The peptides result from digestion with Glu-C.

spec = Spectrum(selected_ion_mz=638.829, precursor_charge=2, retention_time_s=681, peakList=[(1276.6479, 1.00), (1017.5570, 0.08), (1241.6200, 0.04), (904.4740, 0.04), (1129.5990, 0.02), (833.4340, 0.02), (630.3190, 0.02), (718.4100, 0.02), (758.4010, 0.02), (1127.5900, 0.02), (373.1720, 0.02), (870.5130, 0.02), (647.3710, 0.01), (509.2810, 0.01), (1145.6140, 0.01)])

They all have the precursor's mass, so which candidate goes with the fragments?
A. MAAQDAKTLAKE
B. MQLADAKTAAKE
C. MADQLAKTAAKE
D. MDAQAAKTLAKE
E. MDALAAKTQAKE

Final answer: B, MQLADAKTAAKE.

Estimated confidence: firm, 99%
What each peak is:
1276.6479: precursor
1017.5570: y(10)
904.4740: y(9)
1129.5990: b(11)
833.4340: y(8)
630.3190: precursor-NH3²⁺
718.4100: y(7)
647.3710: y(6)
509.2810: y(10)²⁺
1145.6140: y(11)